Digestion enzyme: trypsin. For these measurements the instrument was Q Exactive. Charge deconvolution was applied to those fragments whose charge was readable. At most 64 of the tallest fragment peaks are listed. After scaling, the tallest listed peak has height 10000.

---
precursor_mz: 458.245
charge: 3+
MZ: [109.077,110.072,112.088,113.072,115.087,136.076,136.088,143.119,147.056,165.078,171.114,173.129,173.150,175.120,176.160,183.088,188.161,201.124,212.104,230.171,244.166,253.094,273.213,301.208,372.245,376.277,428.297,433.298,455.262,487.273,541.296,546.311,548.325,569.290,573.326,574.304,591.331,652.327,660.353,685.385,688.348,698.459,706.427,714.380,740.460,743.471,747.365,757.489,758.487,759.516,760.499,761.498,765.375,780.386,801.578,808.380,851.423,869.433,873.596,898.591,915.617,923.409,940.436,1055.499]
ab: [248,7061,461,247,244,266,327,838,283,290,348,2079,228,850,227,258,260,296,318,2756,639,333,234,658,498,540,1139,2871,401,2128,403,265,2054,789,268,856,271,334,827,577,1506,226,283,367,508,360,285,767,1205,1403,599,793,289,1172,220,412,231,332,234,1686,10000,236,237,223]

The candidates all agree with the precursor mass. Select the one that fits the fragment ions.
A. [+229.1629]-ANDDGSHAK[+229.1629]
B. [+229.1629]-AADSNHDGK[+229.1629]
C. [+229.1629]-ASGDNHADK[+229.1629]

Result: B, [+229.1629]-AADSNHDGK[+229.1629]. Series b and y, matched ions: 2 for A, 10 for B and 2 for C.

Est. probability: 99%
Marked peaks: 376.277 y1, 433.298 y2, 548.325 y3, 685.385 y4, 301.208 b1, 372.245 b2, 487.273 b3, 574.304 b4, 688.348 b5, 940.436 b7, 869.433 y6-NH3, 1055.499 y8-NH3, 808.380 b6-NH3, 923.409 b7-NH3, 273.213 a1, 546.311 a4, 660.353 a5, 110.072 imm. H, 230.171 intact tag